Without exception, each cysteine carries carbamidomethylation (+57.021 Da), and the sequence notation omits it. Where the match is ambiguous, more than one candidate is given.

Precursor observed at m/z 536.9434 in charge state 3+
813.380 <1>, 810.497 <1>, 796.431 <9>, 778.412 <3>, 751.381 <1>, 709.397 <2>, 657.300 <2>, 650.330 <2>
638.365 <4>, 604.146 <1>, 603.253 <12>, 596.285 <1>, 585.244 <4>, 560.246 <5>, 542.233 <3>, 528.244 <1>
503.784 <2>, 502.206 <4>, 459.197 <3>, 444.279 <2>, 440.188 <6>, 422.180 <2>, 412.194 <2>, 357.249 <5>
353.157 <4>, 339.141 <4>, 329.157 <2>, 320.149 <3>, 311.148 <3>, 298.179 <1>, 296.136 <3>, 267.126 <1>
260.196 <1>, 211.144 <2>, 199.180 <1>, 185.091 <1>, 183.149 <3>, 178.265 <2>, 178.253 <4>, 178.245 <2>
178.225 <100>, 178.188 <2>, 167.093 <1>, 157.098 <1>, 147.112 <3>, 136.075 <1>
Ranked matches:
* [+43.0058]-TGHYTPISAGHSPLK	high, 85%
Elemental formula: C71H109N21O22
Theoretical neutral mass: 1607.8056 Da
Share of listed intensity explained: 30%
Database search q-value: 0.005
Precursor neutral mass: 1607.808 Da
Residues whose order the peaks leave open: T1-H3, P6-I7, G10-H11
Marked peaks: y1 at 147.112, y2 at 260.196, y3 at 357.249, y4 at 444.279, y6 at 638.365, y7 at 709.397, y8 at 796.431, y10(2+) at 503.784, b3 at 339.141, b4 at 502.206, b5 at 603.253, b7 at 813.380, y8-H2O at 778.412, b5-H2O at 585.244, a3 at 311.148, int. SAGH at 353.157, int. GHYT at 459.197, Imm-Y at 136.075

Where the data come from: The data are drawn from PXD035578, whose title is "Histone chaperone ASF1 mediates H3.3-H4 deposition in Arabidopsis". Taxon: Arabidopsis thaliana. The study asks whether the Arabidopsis histone chaperone ASF1 works with the HIRA (H3.3) or CAF-1 (H3.1) deposition pathway. Immunoprecipitation-mass spectrometry of tagged ASF1A and ASF1B from inflorescences identified interacting proteins, alongside genetic, chromatin and transcriptomic analyses of asf1 mutants. Sample details: strain: Col-0; method: IP-MS, 140 min gradient, Orbitrap. Peptides were generated by digestion with trypsin. Note that fragmentation was by HCD.